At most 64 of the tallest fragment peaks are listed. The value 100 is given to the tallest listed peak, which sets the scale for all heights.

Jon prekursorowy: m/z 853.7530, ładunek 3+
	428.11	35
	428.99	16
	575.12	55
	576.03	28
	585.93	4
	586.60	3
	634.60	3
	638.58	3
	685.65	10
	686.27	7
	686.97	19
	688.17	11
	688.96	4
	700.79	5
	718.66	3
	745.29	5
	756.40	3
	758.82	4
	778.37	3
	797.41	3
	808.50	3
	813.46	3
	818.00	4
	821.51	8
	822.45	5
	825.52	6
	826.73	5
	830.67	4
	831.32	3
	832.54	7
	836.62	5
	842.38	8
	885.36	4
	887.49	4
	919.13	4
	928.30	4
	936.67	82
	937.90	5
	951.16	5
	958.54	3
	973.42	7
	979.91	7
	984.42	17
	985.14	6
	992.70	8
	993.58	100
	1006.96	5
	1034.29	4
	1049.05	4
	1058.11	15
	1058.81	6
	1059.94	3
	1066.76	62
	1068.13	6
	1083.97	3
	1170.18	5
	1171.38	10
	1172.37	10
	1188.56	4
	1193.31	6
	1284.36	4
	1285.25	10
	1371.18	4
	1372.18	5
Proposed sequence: (+229.16)-ESTDGSIN(+0.98)SYSSEGNLIFPGVR (moderate, 75%); (+229.16)-ESTDGSINSYSSEGN(+0.98)LIFPGVR (very weak, 5%)
Precursor neutral mass: 2558.237 Da
Annotation, assuming the first: 936.67 -> b16++, 1066.76 -> b18++, 575.12 -> y5, 428.11 -> y4, 576.03 -> y5 isotope, 984.42 -> b17-H2O++ or b17-NH3++, 1171.38 -> y11-NH3, 686.27 -> b11++, 1006.96 -> y19++, 1034.29 -> b8, 1188.56 -> y11, 1284.36 -> b10

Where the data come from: The study covers Homo sapiens and Mus musculus. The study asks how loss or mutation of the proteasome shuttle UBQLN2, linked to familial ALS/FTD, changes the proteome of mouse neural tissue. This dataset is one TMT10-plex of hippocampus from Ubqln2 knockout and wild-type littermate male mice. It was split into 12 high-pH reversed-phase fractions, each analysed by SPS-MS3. Proteins were digested with trypsin. Ion dissociation was performed by CID. Fragment masses are of low resolution, good to about 0.5 m/z.